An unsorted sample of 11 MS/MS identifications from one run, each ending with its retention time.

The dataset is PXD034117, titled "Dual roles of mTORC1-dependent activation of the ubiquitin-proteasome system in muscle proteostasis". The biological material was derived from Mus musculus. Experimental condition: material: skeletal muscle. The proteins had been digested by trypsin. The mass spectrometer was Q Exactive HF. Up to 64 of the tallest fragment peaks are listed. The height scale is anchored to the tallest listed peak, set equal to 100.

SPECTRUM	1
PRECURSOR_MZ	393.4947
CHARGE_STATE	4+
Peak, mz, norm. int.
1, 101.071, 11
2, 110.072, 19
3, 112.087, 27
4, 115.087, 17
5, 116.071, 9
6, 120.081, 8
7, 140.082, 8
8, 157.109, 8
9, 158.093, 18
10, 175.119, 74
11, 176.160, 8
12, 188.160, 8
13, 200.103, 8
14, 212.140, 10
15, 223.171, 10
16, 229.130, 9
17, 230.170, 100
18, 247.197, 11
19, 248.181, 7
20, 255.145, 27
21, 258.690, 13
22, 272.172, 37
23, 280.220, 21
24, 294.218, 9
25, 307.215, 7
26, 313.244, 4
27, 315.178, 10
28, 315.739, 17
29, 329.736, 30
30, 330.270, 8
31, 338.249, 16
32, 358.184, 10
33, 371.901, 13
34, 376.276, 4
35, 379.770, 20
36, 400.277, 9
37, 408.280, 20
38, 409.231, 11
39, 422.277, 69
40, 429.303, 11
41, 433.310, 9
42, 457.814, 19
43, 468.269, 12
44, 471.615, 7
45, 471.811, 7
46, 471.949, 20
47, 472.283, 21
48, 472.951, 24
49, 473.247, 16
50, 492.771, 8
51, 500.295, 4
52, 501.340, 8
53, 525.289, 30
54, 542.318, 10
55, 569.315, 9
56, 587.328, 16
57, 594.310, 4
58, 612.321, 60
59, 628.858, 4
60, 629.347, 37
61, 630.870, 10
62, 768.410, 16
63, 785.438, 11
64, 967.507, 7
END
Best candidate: (+229.16)-K(+229.16)AQGVSGGRPR (99%)
What each peak is: immonium Q = 101.071, immonium R-NH3 = 112.087, y1-H2O+ = 157.109, y1-NH3+ = 158.093, y1+ = 175.119, int. AQ = 200.103, y9++++ = 229.130, intact tag = 230.170, y2-NH3+ = 255.145, y2+ = 272.172, b1++ = 294.218, y6++ = 315.178, b2++ = 329.736, int. SGGR = 358.184, b4++ = 422.277, y4-NH3+ = 468.269, b5++ = 471.811, y10++ = 492.771, y5-NH3+ = 525.289, y5+ = 542.318, y6-NH3+ = 612.321, y6+ = 629.347, y8-NH3+ = 768.410, y8+ = 785.438, y10-NH3+ = 967.507
Eluted at 18.4 min

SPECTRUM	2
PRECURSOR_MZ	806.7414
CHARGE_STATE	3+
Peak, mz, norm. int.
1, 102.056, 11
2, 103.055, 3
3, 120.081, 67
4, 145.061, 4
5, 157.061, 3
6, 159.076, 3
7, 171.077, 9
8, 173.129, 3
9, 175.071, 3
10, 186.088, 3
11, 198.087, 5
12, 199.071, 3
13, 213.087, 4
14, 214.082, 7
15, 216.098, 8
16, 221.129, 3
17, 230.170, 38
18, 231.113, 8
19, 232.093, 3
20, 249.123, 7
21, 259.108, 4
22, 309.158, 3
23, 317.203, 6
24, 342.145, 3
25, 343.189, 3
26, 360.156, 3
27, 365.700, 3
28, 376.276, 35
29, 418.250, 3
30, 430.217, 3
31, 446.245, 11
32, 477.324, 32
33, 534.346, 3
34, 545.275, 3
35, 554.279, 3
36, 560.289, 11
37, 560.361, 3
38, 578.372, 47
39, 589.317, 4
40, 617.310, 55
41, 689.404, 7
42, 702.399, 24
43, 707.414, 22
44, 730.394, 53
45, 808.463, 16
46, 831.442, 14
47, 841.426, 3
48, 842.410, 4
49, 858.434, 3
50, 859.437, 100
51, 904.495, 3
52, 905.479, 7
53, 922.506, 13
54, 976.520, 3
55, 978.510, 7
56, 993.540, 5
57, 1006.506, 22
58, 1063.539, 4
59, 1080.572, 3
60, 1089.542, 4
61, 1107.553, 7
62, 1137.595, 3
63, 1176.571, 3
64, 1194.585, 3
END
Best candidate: (+229.16)-SENGLEFTSSGSANTETTK(+229.16) (99%)
What each peak is: immonium E = 102.056, immonium F = 120.081, int. SG = 145.061, int. SS-H2O = 157.061, int. SA = 159.076, int. SS = 175.071, int. AN = 186.088, int. NT-H2O = 198.087, int. SSG-H2O = 214.082, int. NT = 216.098, int. FT-CO = 221.129, intact tag = 230.170, int. FT-H2O = 231.113, int. SSG = 232.093, int. FT = 249.123, b1+ = 317.203, y1+ = 376.276, a2+ = 418.250, b2+ = 446.245, y2+ = 477.324, b3+ = 560.289, y3-H2O+ = 560.361, y3+ = 578.372, a4+ = 589.317, b4+ = 617.310, y4-H2O+ = 689.404, a5+ = 702.399, y4+ = 707.414, b5+ = 730.394, y5+ = 808.463, a6+ = 831.442, b6-H2O+ = 841.426, b6-NH3+ = 842.410, b6+ = 859.437, y6-H2O+ = 904.495, y6-NH3+ = 905.479, y6+ = 922.506, y7-NH3+ = 976.520, a7+ = 978.510, y7+ = 993.540, b7+ = 1006.506, y8-NH3+ = 1063.539, y8+ = 1080.572, b8-H2O+ = 1089.542, b8+ = 1107.553, y9+ = 1137.595, b9-H2O+ = 1176.571, b9+ = 1194.585
Eluted at 44.9 min

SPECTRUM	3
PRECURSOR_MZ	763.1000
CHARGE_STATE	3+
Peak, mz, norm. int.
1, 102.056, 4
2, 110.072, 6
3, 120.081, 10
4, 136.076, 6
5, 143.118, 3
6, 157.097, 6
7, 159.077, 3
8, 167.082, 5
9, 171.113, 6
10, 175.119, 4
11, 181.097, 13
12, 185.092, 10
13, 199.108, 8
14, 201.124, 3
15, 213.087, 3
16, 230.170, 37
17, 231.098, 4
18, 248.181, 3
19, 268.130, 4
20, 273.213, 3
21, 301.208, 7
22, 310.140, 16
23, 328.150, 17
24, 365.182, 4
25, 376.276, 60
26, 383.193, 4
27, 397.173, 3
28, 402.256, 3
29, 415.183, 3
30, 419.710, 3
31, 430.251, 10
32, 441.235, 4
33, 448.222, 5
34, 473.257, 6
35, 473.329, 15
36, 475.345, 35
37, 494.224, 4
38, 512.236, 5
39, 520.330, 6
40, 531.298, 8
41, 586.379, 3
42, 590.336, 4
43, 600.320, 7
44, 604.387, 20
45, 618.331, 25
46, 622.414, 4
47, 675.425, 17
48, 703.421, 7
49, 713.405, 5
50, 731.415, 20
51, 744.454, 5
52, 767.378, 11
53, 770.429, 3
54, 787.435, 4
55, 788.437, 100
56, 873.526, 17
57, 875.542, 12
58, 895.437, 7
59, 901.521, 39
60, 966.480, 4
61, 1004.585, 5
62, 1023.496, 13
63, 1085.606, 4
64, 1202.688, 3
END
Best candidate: (+229.16)-AETSLGIPSPTEISAEVK(+229.16) (99%)
What each peak is: immonium E = 102.056, int. LG-CO = 143.118, int. PS-CO = 157.097, int. SA = 159.077, int. PS-H2O = 167.082, int. LG = 171.113, int. PT-H2O = 181.097, int. PS = 185.092, int. PT = 199.108, int. SL = 201.124, int. ET-H2O = 213.087, intact tag = 230.170, int. ET = 231.098, a1+ = 273.213, b1+ = 301.208, int. PTE-H2O = 310.140, int. PTE = 328.150, y1+ = 376.276, int. PSPT = 383.193, a2+ = 402.256, int. SPTE = 415.183, b2+ = 430.251, int. PTEI = 441.235, y2+ = 475.345, int. PSPTE = 512.236, b3+ = 531.298, y3-H2O+ = 586.379, a4+ = 590.336, b4-H2O+ = 600.320, y3+ = 604.387, b4+ = 618.331, y4+ = 675.425, a5+ = 703.421, b5-H2O+ = 713.405, b5+ = 731.415, y5-H2O+ = 744.454, b6-H2O+ = 770.429, b6+ = 788.437, a7+ = 873.526, y6+ = 875.542, b7+ = 901.521, y7+ = 1004.585, b9+ = 1085.606, y9+ = 1202.688
Eluted at 74.3 min

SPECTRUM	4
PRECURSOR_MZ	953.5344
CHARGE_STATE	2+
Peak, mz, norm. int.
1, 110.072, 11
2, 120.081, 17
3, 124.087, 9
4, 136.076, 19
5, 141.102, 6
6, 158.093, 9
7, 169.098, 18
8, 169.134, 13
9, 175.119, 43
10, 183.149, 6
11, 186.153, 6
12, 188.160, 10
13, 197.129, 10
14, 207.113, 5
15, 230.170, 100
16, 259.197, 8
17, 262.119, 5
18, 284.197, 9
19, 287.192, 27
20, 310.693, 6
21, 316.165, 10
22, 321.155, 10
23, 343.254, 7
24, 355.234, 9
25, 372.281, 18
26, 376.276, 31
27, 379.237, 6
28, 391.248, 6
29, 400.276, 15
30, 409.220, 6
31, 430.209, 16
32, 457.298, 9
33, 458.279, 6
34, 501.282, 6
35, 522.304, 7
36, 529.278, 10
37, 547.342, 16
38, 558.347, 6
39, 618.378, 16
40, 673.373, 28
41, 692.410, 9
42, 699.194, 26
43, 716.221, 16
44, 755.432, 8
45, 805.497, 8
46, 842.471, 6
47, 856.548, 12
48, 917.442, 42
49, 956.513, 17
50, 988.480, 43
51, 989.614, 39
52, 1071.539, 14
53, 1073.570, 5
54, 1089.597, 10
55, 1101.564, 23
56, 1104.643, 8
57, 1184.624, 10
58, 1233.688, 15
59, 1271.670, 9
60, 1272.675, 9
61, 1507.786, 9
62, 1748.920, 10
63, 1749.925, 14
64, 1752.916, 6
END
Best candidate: (+229.16)-GLGTDEDAIIGILAYR (99%)
What each peak is: immonium Y = 136.076, y1-NH3+ = 158.093, y1+ = 175.119, intact tag = 230.170, a1+ = 259.197, int. IIG = 284.197, b1+ = 287.192, y2-NH3+ = 321.155, int. AIIG = 355.234, a2+ = 372.281, b2+ = 400.276, y3+ = 409.220, b3+ = 457.298, y4+ = 522.304, b4+ = 558.347, b5+ = 673.373, y6+ = 692.410, y7+ = 805.497, b7+ = 917.442, b8+ = 988.480, y9+ = 989.614, a9+ = 1073.570, b9+ = 1101.564, y10+ = 1104.643, y11+ = 1233.688, b11+ = 1271.670, b11+ 13C = 1272.675
Eluted at 89.3 min

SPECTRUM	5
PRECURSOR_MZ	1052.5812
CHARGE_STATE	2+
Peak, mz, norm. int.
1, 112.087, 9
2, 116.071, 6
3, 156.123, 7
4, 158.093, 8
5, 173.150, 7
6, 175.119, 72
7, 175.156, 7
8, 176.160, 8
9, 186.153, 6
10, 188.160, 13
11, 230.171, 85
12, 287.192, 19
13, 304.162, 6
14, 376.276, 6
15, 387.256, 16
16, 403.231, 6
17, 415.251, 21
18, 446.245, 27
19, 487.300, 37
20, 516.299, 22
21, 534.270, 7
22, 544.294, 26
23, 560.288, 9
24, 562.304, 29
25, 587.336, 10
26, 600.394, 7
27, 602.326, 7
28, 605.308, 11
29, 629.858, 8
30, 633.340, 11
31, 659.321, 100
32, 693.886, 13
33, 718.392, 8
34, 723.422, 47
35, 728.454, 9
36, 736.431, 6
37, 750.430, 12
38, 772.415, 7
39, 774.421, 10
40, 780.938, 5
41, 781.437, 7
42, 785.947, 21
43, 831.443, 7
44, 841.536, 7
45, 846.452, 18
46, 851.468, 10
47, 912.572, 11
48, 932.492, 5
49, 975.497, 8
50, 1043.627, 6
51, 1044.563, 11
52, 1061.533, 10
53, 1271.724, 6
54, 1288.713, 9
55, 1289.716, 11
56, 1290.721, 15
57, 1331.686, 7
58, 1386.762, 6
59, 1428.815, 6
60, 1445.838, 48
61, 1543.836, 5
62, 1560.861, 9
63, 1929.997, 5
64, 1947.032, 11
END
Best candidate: (+229.16)-GQEDLK(+229.16)EQLAMVER (99%)
What each peak is: immonium R-NH3 = 112.087, y1-NH3+ = 158.093, y1+ = 175.119, intact tag = 230.171, b1+ = 287.192, y2+ = 304.162, a2+ = 387.256, y3+ = 403.231, b2+ = 415.251, a3+ = 516.299, y4+ = 534.270, b3+ = 544.294, int. LK(+229.16)E = 600.394, y5+ = 605.308, b7++ = 629.858, b4+ = 659.321, b8++ = 693.886, y6+ = 718.392, y10++ = 723.422, int. LK(+229.16)EQ = 728.454, b9++ = 750.430, y11++ = 780.938, y11++ 13C = 781.437, b10++ = 785.947, y7+ = 846.452, b11++ = 851.468, y8+ = 975.497, b8+ = 1386.762, y10-NH3+ = 1428.815, y10+ = 1445.838, y11-NH3+ = 1543.836, y11+ = 1560.861
Eluted at 57.8 min

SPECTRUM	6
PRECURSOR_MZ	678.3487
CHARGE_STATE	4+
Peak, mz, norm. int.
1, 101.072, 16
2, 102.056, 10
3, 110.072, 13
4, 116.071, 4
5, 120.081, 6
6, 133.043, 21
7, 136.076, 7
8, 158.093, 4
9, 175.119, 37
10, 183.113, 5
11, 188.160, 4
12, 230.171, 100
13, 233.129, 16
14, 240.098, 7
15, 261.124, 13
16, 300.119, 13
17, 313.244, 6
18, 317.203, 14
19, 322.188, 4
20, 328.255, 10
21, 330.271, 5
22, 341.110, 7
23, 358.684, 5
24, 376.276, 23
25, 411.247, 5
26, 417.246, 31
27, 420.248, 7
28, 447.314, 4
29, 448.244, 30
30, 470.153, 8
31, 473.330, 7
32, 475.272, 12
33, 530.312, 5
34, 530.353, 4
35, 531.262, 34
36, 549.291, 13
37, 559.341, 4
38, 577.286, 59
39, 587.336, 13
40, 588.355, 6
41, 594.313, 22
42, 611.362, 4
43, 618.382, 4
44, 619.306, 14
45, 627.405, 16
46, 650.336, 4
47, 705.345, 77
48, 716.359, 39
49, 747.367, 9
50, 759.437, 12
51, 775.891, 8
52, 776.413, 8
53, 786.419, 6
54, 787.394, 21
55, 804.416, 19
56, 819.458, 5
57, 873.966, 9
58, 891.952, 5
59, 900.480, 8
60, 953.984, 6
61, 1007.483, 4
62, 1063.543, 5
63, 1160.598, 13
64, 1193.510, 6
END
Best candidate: (+229.16)-SMEQVC(+57.02)GGDK(+229.16)PYIAPSDLER (99%)
What each peak is: immonium Q = 101.072, immonium E = 102.056, immonium C(cam) = 133.043, immonium Y = 136.076, y1-NH3+ = 158.093, y1+ = 175.119, intact tag = 230.171, int. PY-CO = 233.129, int. PY = 261.124, int. PSD = 300.119, b1+ = 317.203, y6++ = 358.684, y3+ = 417.246, a2+ = 420.248, b2+ = 448.244, int. GDK(+229.16) = 530.312, a3+ = 549.291, b3+ = 577.286, int. GGDK(+229.16) = 587.336, int. K(+229.16)PY = 618.382, y5+ = 619.306, b4+ = 705.345, y6+ = 716.359, y11++ = 759.437, b10++ = 775.891, y7+ = 787.394, b5+ = 804.416, y14++ = 873.966, y8+ = 900.480, y15++ = 953.984, y9+ = 1063.543, y10+ = 1160.598, b9+ = 1193.510
Eluted at 53.9 min

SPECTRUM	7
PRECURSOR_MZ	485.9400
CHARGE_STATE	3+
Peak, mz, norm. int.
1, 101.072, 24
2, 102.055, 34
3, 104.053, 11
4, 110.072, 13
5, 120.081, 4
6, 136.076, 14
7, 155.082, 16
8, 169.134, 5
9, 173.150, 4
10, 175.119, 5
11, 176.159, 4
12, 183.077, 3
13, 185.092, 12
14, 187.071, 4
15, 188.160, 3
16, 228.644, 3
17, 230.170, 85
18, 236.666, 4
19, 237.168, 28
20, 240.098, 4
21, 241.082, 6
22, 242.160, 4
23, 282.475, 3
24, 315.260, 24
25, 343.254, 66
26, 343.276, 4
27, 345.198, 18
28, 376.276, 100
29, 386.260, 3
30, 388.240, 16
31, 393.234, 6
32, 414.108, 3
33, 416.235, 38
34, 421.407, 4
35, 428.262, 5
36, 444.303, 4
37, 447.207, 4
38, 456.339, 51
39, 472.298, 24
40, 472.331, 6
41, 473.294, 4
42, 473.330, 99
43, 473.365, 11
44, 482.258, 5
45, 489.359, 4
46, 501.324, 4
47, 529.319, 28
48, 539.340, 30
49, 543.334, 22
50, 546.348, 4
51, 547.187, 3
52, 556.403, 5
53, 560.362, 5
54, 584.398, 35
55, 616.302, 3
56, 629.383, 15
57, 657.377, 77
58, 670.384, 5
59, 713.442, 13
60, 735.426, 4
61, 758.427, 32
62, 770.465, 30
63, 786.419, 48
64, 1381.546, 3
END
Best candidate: (+229.16)-DALQEMYK(+229.16) (90%)
What each peak is: immonium Q = 101.072, immonium E = 102.055, immonium M = 104.053, immonium Y = 136.076, intact tag = 230.170, b1+ = 345.198, y1+ = 376.276, a2+ = 388.240, b2+ = 416.235, a3+ = 501.324, b3+ = 529.319, y2+ = 539.340, a4+ = 629.383, b4+ = 657.377, y3+ = 670.384, a5+ = 758.427, b5+ = 786.419
Eluted at 50.6 min

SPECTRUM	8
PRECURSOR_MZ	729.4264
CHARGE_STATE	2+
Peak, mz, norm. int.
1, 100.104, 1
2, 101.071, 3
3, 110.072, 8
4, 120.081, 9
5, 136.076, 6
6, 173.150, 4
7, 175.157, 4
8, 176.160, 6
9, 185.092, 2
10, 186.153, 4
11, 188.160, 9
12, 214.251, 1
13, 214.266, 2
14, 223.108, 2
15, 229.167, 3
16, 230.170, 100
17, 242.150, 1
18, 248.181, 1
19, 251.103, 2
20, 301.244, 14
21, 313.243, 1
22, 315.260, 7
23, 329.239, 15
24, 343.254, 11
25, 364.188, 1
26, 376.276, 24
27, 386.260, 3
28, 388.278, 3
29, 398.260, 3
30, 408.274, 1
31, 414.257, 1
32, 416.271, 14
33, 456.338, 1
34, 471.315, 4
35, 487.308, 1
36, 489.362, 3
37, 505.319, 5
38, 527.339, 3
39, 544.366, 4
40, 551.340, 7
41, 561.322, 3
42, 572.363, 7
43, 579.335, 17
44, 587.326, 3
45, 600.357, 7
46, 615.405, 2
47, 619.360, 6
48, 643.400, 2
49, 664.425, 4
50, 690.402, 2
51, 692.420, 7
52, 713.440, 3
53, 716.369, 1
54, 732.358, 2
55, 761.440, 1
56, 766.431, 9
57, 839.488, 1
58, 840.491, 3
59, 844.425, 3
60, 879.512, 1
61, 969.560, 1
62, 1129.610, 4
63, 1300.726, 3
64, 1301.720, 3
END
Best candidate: (+229.16)-VSYIFNEK(+229.16) (99%)
What each peak is: immonium F = 120.081, immonium Y = 136.076, intact tag = 230.170, a1+ = 301.244, b1+ = 329.239, int. SYI = 364.188, y1+ = 376.276, a2+ = 388.278, b2-H2O+ = 398.260, b2+ = 416.271, y2-H2O+ = 487.308, y2+ = 505.319, a3+ = 551.340, b3-H2O+ = 561.322, b3+ = 579.335, y3+ = 619.360, a4+ = 664.425, b4+ = 692.420, y4+ = 766.431, b5+ = 839.488, y5+ = 879.512, y7+ = 1129.610
Eluted at 57.0 min

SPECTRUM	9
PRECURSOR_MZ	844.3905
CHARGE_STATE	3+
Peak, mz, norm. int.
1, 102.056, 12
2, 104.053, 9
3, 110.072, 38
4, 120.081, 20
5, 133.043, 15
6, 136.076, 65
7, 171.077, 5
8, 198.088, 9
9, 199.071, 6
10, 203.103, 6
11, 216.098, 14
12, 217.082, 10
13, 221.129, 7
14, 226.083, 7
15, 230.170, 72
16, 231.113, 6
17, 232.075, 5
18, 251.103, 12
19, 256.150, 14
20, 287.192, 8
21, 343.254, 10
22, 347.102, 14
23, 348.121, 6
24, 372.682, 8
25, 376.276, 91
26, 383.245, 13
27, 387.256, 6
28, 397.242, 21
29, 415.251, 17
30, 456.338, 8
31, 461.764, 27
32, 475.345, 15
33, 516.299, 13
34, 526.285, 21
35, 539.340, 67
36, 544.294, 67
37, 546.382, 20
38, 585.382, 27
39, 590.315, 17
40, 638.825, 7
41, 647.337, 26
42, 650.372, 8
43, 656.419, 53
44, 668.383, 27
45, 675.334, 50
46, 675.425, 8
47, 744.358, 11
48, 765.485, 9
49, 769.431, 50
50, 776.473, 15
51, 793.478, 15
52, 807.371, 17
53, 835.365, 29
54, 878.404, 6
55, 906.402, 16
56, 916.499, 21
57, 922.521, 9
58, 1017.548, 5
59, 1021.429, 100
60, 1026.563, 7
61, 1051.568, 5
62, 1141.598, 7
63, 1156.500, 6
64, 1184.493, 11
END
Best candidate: (+229.16)-GQEMC(+57.02)ADYSENTFTEYK(+229.16) (99%)
What each peak is: immonium E = 102.056, immonium M = 104.053, immonium F = 120.081, immonium C(cam) = 133.043, immonium Y = 136.076, int. NT-H2O = 198.088, int. SE-H2O = 199.071, int. NT = 216.098, int. SE = 217.082, intact tag = 230.170, int. C(+57.02)A = 232.075, int. YS = 251.103, b1+ = 287.192, int. C(+57.02)AD = 347.102, y1+ = 376.276, a2+ = 387.256, b2-H2O+ = 397.242, b2+ = 415.251, a3+ = 516.299, b3-H2O+ = 526.285, y2+ = 539.340, b3+ = 544.294, a4+ = 647.337, y3-H2O+ = 650.372, y3+ = 668.383, b4+ = 675.334, y4+ = 769.431, a5+ = 807.371, b5+ = 835.365, a6+ = 878.404, b6+ = 906.402, y5+ = 916.499, y6+ = 1017.548, b7+ = 1021.429, a8+ = 1156.500, b8+ = 1184.493
Eluted at 53.1 min

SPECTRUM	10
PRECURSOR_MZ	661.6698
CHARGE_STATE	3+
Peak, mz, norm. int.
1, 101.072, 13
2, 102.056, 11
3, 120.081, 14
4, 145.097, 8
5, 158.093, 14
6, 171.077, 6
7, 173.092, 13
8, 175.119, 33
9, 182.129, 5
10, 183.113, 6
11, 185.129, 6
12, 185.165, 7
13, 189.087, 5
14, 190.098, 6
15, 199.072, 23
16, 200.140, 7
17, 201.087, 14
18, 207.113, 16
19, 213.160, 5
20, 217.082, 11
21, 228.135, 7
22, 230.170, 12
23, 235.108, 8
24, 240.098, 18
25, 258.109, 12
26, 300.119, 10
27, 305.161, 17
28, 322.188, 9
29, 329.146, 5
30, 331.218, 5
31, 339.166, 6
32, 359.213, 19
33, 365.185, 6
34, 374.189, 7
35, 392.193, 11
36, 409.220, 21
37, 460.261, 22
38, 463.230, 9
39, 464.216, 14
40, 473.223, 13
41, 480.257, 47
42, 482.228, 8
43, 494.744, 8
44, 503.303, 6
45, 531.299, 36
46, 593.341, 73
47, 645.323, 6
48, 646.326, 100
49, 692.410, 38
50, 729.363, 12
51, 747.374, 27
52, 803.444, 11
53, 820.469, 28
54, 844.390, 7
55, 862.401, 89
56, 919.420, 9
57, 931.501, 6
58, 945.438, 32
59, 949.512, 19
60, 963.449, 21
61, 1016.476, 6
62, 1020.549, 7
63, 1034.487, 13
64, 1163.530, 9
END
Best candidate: (+229.16)-ETADTDTAEQVIASFR (99%)
What each peak is: immonium Q = 101.072, immonium E = 102.056, immonium F = 120.081, int. TA-CO = 145.097, y1-NH3+ = 158.093, int. TA = 173.092, y1+ = 175.119, int. IA = 185.129, int. VI-CO = 185.165, int. DT-CO = 189.087, int. DT-H2O = 199.072, int. QV-CO = 200.140, int. AE = 201.087, int. SF-CO = 207.113, int. VI = 213.160, int. DT = 217.082, int. QV = 228.135, intact tag = 230.170, int. SF = 235.108, int. EQ-H2O = 240.098, int. EQ = 258.109, y2-NH3+ = 305.161, y2+ = 322.188, int. AEQ = 329.146, a1+ = 331.218, b1+ = 359.213, y3-NH3+ = 392.193, y3+ = 409.220, b2+ = 460.261, y4-NH3+ = 463.230, y4+ = 480.257, a3+ = 503.303, b3+ = 531.299, y5+ = 593.341, b4+ = 646.326, y6+ = 692.410, b5-H2O+ = 729.363, b5+ = 747.374, y7-NH3+ = 803.444, y7+ = 820.469, b6-H2O+ = 844.390, b6+ = 862.401, y8-H2O+ = 931.501, b7-H2O+ = 945.438, y8+ = 949.512, b7+ = 963.449, b8-H2O+ = 1016.476, y9+ = 1020.549, b8+ = 1034.487, b9+ = 1163.530
Eluted at 66.7 min

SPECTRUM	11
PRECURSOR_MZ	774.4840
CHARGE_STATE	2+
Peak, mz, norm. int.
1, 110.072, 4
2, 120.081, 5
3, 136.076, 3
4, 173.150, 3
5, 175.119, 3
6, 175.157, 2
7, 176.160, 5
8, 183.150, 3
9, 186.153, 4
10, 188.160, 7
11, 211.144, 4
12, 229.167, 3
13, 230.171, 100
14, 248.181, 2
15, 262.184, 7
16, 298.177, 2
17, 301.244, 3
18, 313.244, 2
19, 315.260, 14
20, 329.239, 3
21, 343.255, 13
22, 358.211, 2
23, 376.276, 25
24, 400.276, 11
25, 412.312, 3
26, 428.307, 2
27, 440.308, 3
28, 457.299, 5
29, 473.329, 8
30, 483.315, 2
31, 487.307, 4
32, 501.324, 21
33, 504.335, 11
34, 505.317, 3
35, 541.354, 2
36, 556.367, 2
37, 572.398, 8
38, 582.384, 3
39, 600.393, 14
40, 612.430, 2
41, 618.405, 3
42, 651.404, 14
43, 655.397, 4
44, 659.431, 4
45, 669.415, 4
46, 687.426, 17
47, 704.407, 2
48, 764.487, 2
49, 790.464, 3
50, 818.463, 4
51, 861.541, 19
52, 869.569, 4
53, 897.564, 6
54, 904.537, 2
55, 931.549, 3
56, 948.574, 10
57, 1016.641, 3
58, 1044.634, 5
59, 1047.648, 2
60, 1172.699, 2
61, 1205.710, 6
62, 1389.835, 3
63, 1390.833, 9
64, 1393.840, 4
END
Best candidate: (+229.16)-IGTVSPLFQK(+229.16) (99%)
What each peak is: immonium F = 120.081, int. PL-CO = 183.150, int. PL = 211.144, intact tag = 230.171, int. SPL = 298.177, a1+ = 315.260, b1+ = 343.255, int. PLF = 358.211, y1+ = 376.276, b2+ = 400.276, a3+ = 473.329, b3-H2O+ = 483.315, y2-NH3+ = 487.307, b3+ = 501.324, y2+ = 504.335, a4+ = 572.398, b4-H2O+ = 582.384, b4+ = 600.393, y3+ = 651.404, a5+ = 659.431, b5-H2O+ = 669.415, b5+ = 687.426, y4+ = 764.487, y5+ = 861.541, a7+ = 869.569, b7+ = 897.564, y6-NH3+ = 931.549, y6+ = 948.574, a8+ = 1016.641, b8+ = 1044.634, y7+ = 1047.648, b9+ = 1172.699, y9+ = 1205.710
Eluted at 70.5 min